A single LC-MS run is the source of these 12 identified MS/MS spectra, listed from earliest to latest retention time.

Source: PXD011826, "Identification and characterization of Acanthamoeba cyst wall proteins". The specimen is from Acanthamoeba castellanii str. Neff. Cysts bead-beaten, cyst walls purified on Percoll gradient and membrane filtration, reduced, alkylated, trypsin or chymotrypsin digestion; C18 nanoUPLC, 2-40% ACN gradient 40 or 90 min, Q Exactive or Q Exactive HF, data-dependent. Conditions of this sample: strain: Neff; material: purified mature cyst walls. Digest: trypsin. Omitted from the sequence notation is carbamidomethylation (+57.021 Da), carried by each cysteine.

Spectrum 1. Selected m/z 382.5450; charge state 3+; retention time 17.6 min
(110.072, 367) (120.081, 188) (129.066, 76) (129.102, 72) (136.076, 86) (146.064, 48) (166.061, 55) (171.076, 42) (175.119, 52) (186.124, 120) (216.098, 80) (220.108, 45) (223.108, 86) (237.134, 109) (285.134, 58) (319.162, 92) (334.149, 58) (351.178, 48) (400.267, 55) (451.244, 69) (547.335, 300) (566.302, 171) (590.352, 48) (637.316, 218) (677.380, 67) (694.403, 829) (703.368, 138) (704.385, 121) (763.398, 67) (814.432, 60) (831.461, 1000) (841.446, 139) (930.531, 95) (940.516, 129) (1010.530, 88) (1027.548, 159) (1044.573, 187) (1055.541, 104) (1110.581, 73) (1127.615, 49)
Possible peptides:
1) TNVHFFRPK [99%]
Monoisotopic mass: 1144.6142 Da
Share of listed intensity explained: 64%
Order not fixed by the main ion series: R7-K9
Fragment annotation: 400.267 -> y3; 547.335 -> y4; 694.403 -> y5; 831.461 -> y6; 930.531 -> y7; 1044.573 -> y8; 216.098 -> b2; 129.102 -> y1-H2O; 677.380 -> y5-NH3; 814.432 -> y6-NH3; 1027.548 -> y8-NH3; 237.134 -> internal-VH; 285.134 -> internal-HF; 351.178 -> internal-NVH; 451.244 -> internal-FFR; 110.072 -> imm(H); 120.081 -> imm(F)

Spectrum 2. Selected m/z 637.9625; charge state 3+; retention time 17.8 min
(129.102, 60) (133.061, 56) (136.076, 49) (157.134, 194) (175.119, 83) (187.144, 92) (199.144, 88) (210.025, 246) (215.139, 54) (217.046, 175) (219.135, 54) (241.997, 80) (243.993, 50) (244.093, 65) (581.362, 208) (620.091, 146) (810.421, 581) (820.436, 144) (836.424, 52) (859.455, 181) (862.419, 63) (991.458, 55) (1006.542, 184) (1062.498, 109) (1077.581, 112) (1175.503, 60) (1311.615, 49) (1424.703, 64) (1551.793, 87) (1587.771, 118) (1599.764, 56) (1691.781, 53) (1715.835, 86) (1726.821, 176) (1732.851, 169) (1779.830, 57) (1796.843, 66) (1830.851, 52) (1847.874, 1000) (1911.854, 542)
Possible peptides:
1) DQYLM[Oxidation]DRDYDLHRR [90%]
Monoisotopic mass: 1910.8693 Da
Share of listed intensity explained: 15%
Order not fixed by the main ion series: Y3-D8, Y9-D10, L11-R13
Fragment annotation: 175.119 -> y1; 581.362 -> y4; 859.455 -> y6; 1796.843 -> y13; 244.093 -> b2; 1732.851 -> y13-CH4SO; 1779.830 -> y13-NH3; 136.076 -> imm(Y)

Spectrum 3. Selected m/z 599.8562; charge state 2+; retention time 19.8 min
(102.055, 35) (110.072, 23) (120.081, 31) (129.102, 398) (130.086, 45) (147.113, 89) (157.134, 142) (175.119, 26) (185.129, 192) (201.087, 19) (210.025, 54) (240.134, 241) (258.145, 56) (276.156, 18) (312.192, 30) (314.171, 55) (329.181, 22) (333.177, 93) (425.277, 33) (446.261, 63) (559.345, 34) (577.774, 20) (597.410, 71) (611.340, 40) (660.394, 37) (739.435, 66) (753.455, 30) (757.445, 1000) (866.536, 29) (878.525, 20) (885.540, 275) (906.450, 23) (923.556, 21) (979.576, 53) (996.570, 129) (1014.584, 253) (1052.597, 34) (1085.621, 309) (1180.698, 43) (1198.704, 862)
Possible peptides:
1) LAEKPTLLGEK [99%]
Monoisotopic mass: 1197.6969 Da
Share of listed intensity explained: 88%
Order not fixed by the main ion series: none
Fragment annotation: 147.113 -> y1; 276.156 -> y2; 333.177 -> y3; 446.261 -> y4; 559.345 -> y5; 660.394 -> y6; 757.445 -> y7; 885.540 -> y8; 1014.584 -> y9; 1085.621 -> y10; 185.129 -> b2; 314.171 -> b3; 753.455 -> b7; 866.536 -> b8; 923.556 -> b9; 1052.597 -> b10; 129.102 -> y1-H2O; 130.086 -> y1-NH3; 258.145 -> y2-H2O; 739.435 -> y7-H2O; 996.570 -> y9-H2O; 157.134 -> a2; 1198.704 -> precursor; 201.087 -> internal-AE; 312.192 -> internal-PTL; 329.181 -> internal-AEK; 425.277 -> internal-PTLL; 611.340 -> internal-PTLLGE; 102.055 -> imm(E)

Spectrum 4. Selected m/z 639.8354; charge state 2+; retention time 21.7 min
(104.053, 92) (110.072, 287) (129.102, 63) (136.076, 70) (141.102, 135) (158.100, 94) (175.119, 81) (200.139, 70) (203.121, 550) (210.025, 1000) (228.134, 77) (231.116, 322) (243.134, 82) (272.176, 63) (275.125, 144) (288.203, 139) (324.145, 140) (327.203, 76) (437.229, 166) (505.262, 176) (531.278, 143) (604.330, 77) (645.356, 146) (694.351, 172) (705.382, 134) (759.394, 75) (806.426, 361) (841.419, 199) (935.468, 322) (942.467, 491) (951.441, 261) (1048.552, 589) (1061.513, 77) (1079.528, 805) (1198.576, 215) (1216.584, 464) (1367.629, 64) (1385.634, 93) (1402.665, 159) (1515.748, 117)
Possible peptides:
1) MVLETTVTQEK [99%]
Monoisotopic mass: 1277.6537 Da
Share of listed intensity explained: 31%
Order not fixed by the main ion series: M1-V2, T8-K11
Fragment annotation: 505.262 -> y4; 604.330 -> y5; 705.382 -> y6; 806.426 -> y7; 935.468 -> y8; 1048.552 -> y9; 231.116 -> b2; 129.102 -> y1-H2O; 203.121 -> a2; 104.053 -> imm(M)

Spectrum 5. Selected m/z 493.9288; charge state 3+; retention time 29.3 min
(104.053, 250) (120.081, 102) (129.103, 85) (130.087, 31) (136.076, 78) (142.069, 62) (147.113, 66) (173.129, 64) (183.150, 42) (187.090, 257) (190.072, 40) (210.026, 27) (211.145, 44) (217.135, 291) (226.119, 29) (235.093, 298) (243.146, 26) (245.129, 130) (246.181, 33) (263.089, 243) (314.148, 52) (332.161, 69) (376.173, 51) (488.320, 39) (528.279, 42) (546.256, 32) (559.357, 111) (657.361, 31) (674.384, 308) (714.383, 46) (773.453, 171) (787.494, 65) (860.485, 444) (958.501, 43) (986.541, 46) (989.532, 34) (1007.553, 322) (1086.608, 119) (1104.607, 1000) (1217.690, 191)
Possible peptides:
1) MMLPFSVDANKVK [99%]
Monoisotopic mass: 1478.7625 Da
Share of listed intensity explained: 82%
Order not fixed by the main ion series: N10-K11
Fragment annotation: 147.113 -> y1; 246.181 -> y2; 488.320 -> y4; 559.357 -> y5; 674.384 -> y6; 773.453 -> y7; 860.485 -> y8; 1007.553 -> y9; 1104.607 -> y10; 1217.690 -> y11; 263.089 -> b2; 376.173 -> b3; 129.103 -> y1-H2O; 130.087 -> y1-NH3; 657.361 -> y6-NH3; 235.093 -> a2; 183.150 -> internal-LP-CO; 211.145 -> internal-LP; 217.135 -> internal-PF-CO; 243.146 -> internal-NK; 245.129 -> internal-PF; 314.148 -> internal-PFS-H2O; 332.161 -> internal-PFS; 546.256 -> internal-PFSVD; 104.053 -> imm(M); 120.081 -> imm(F)

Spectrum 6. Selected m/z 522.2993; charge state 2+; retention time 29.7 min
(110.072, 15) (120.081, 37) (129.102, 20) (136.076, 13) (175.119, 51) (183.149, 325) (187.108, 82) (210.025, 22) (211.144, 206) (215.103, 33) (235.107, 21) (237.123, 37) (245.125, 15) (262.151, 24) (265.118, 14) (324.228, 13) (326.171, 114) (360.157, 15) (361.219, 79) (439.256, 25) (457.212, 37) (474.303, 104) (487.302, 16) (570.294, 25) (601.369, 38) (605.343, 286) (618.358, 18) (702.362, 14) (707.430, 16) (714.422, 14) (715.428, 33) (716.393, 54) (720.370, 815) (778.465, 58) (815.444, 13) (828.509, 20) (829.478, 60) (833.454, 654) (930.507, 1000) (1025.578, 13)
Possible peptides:
1) LPLDMIVSR [99%]
Monoisotopic mass: 1042.5845 Da
Share of listed intensity explained: 88%
Order not fixed by the main ion series: none
Fragment annotation: 175.119 -> y1; 262.151 -> y2; 361.219 -> y3; 474.303 -> y4; 605.343 -> y5; 720.370 -> y6; 833.454 -> y7; 930.507 -> y8; 211.144 -> b2; 324.228 -> b3; 439.256 -> b4; 570.294 -> b5; 245.125 -> y2-NH3; 702.362 -> y6-H2O; 815.444 -> y7-H2O; 183.149 -> a2; 187.108 -> internal-VS; 326.171 -> internal-PLD; 360.157 -> internal-LDM; 457.212 -> internal-PLDM

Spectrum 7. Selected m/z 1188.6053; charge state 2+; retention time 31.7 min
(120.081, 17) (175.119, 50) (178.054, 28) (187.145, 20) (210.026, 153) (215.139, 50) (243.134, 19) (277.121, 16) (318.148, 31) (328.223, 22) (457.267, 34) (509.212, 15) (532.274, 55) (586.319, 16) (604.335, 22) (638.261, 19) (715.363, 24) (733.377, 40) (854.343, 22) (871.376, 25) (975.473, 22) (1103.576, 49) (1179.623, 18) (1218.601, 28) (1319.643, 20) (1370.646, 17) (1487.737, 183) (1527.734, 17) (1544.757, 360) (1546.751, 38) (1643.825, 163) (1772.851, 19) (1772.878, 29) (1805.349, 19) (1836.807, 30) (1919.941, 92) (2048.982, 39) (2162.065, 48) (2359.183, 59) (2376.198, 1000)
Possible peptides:
1) TLLEFEVGPATDKTNLDELDR [99%]
Monoisotopic mass: 2375.1856 Da
Share of listed intensity explained: 83%
Order not fixed by the main ion series: T1-L2, P9-A10, T14-D17, E18-D20
Fragment annotation: 175.119 -> y1; 532.274 -> y4; 975.473 -> y8; 1103.576 -> y9; 1218.601 -> y10; 1319.643 -> y11; 1487.737 -> y13; 1544.757 -> y14; 1643.825 -> y15; 1772.878 -> y16; 1919.941 -> y17; 2048.982 -> y18; 2162.065 -> y19; 215.139 -> b2; 328.223 -> b3; 457.267 -> b4; 604.335 -> b5; 733.377 -> b6; 1527.734 -> y14-NH3; 586.319 -> b5-H2O; 715.363 -> b6-H2O; 187.145 -> a2; 2376.198 -> precursor; 243.134 -> internal-LE; 277.121 -> internal-EF; 120.081 -> imm(F)

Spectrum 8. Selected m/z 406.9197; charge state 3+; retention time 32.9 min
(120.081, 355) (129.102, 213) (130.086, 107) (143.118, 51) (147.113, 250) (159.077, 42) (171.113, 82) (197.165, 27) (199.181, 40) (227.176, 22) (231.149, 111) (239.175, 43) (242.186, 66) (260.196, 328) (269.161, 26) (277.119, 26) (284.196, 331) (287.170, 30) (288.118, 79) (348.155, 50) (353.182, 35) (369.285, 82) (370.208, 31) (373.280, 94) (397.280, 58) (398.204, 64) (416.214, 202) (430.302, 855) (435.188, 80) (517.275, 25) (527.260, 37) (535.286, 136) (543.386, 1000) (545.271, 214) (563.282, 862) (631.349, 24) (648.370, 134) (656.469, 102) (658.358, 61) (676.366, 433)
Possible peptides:
1) KSAEFILGLLK [99%]
Monoisotopic mass: 1217.7384 Da
Share of listed intensity explained: 94%
Order not fixed by the main ion series: K1-A3
Fragment annotation: 147.113 -> y1; 260.196 -> y2; 373.280 -> y3; 430.302 -> y4; 543.386 -> y5; 656.469 -> y6; 287.170 -> b3; 416.214 -> b4; 563.282 -> b5; 676.366 -> b6; 129.102 -> y1-H2O; 130.086 -> y1-NH3; 242.186 -> y2-H2O; 269.161 -> b3-H2O; 398.204 -> b4-H2O; 545.271 -> b5-H2O; 658.358 -> b6-H2O; 535.286 -> a5; 648.370 -> a6; 143.118 -> internal-LG-CO; 159.077 -> internal-SA; 171.113 -> internal-LG; 199.181 -> internal-IL-CO; 227.176 -> internal-IL; 277.119 -> internal-EF; 284.196 -> internal-ILG; 288.118 -> internal-SAE; 348.155 -> internal-AEF; 397.280 -> internal-ILGL; 435.188 -> internal-SAEF; 120.081 -> imm(F)

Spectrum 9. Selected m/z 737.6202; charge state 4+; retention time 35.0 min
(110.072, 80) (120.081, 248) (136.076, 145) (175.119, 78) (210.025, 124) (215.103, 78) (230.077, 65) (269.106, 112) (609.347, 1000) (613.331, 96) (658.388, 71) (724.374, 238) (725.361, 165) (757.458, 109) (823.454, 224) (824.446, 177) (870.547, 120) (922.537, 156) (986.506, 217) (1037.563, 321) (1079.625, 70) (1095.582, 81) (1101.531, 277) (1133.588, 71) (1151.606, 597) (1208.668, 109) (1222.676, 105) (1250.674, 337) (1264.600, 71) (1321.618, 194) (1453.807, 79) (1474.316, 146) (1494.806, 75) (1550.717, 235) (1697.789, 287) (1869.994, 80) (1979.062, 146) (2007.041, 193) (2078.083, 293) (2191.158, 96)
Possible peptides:
1) [Acetyl]-ATLERPIVDNVFTGAGYDYVDPSLHR [99%]
Monoisotopic mass: 2946.4512 Da
Share of listed intensity explained: 66%
Order not fixed by the main ion series: A1-T2, L3-R5, P6-V8, T13-A15, Y19-V20, P22-H25
Fragment annotation: 175.119 -> y1; 609.347 -> y5; 724.374 -> y6; 986.506 -> y8; 1101.531 -> y9; 1264.600 -> y10; 1321.618 -> y11; 1550.717 -> y14; 1697.789 -> y15; 215.103 -> b2; 613.331 -> b5; 922.537 -> b8; 1037.563 -> b9; 1151.606 -> b10; 1250.674 -> b11; 1133.588 -> b10-H2O; 1222.676 -> a11; 230.077 -> internal-DN; 110.072 -> imm(H); 120.081 -> imm(F); 136.076 -> imm(Y)

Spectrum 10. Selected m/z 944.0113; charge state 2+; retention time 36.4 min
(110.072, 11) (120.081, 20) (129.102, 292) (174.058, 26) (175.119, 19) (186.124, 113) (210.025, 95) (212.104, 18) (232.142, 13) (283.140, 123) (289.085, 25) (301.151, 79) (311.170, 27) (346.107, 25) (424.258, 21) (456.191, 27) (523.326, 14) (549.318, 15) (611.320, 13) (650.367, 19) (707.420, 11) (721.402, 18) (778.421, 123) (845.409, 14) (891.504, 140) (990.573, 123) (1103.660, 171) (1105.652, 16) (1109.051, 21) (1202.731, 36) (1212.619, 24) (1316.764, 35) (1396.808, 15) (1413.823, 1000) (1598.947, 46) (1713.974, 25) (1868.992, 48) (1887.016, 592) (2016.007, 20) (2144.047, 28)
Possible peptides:
1) [Acetyl]-MDGKPNVLVLGATGFIGR [99%]
Monoisotopic mass: 1886.0084 Da
Share of listed intensity explained: 80%
Order not fixed by the main ion series: G14-I16
Fragment annotation: 175.119 -> y1; 232.142 -> y2; 549.318 -> y5; 650.367 -> y6; 721.402 -> y7; 778.421 -> y8; 891.504 -> y9; 990.573 -> y10; 1103.660 -> y11; 1202.731 -> y12; 1316.764 -> y13; 1413.823 -> y14; 707.420 -> y14^2; 1598.947 -> y16; 1713.974 -> y17; 174.058 -> b1; 289.085 -> b2; 346.107 -> b3; 1396.808 -> y14-NH3; 456.191 -> b4-H2O; 1887.016 -> precursor; 186.124 -> internal-GK; 212.104 -> internal-PN; 301.151 -> internal-DGK; 311.170 -> internal-PNV; 424.258 -> internal-PNVL; 523.326 -> internal-PNVLV; 120.081 -> imm(F)

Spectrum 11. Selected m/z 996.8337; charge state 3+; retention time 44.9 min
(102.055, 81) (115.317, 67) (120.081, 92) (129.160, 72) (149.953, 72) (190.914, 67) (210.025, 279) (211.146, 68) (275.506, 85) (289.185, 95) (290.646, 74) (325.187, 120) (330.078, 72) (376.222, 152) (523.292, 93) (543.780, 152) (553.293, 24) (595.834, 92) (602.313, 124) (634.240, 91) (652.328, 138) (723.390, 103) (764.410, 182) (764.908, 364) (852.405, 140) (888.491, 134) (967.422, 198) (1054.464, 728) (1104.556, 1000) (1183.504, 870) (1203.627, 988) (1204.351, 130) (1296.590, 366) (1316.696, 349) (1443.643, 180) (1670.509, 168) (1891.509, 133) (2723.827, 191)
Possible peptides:
1) LADHPVLAASEVLQTFLESDAEEFSAAK [99%]
Monoisotopic mass: 2987.4764 Da
Share of listed intensity explained: 77%
Order not fixed by the main ion series: L1-A9, S10-E11, Q14-T15, A21-E22, A26-K28
Fragment annotation: 289.185 -> y3; 376.222 -> y4; 523.292 -> y5; 652.328 -> y6; 852.405 -> y8; 967.422 -> y9; 1054.464 -> y10; 1183.504 -> y11; 1296.590 -> y12; 1443.643 -> y13; 888.491 -> b9; 1104.556 -> b11; 1203.627 -> b12; 602.313 -> b12^2; 1316.696 -> b13; 543.780 -> b11-H2O^2; 764.410 -> b15-H2O^2; 764.908 -> b15-NH3^2; 102.055 -> imm(E); 120.081 -> imm(F)

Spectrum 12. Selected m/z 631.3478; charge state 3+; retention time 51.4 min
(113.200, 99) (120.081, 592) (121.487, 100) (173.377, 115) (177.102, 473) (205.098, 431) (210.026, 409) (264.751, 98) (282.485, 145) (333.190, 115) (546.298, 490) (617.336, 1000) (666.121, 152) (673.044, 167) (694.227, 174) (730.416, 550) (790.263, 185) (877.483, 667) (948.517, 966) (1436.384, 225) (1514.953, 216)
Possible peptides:
1) GFVDVVDLVAFLANVGTR [90%]
Monoisotopic mass: 1891.0203 Da
Share of listed intensity explained: 72%
Order not fixed by the main ion series: G1-F2, V3-V6, D7-V9, L12-A13, N14-V15, G16-R18
Fragment annotation: 333.190 -> y3; 546.298 -> y5; 730.416 -> y7; 877.483 -> y8; 948.517 -> y9; 205.098 -> b2; 617.336 -> b6; 177.102 -> a2; 120.081 -> imm(F)